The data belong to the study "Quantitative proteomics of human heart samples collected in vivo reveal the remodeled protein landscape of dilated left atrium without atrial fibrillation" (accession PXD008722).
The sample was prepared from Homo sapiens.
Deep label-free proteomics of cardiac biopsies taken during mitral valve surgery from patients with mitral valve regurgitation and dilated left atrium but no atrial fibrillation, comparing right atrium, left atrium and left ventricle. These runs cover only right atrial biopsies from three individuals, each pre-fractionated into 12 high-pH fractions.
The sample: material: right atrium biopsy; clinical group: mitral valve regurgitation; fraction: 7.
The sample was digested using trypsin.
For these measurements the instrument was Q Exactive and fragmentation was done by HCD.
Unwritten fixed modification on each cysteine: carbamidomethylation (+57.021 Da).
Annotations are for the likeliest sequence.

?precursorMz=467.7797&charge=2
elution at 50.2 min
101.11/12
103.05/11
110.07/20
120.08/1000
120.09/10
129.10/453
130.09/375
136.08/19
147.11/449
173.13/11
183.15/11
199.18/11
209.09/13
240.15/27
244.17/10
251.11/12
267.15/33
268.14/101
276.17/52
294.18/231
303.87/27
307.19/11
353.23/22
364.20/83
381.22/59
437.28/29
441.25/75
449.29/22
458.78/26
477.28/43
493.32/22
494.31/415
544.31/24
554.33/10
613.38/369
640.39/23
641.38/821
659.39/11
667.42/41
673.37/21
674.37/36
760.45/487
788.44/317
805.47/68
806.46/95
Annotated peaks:
m/z 147.11: y1
m/z 294.18: y2
m/z 441.25: y3
m/z 554.33: y4
m/z 667.42: y5
m/z 268.14: b2
m/z 381.22: b3
m/z 494.31: b4
m/z 641.38: b5
m/z 788.44: b6
m/z 129.10: y1-H2O
m/z 130.09: y1-NH3
m/z 276.17: y2-H2O
m/z 251.11: b2-NH3
m/z 364.20: b3-NH3
m/z 477.28: b4-NH3
m/z 240.15: a2
m/z 353.23: a3
m/z 613.38: a5
m/z 760.45: a6
m/z 458.78: parent-H2O^2
m/z 101.11: immonium K
m/z 120.08: immonium F
Best match: (pyro)-QRLLFFK, probability 99%
Formula: C47H71N11O9
Calculated mass: 933.5436 Da
Error: +1.3 ppm
Intensity explained: 91%
Cleavages seen: 5 of 6
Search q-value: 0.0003
Neutral mass: 933.545 Da
Order not shown by the fragments: Q1-R2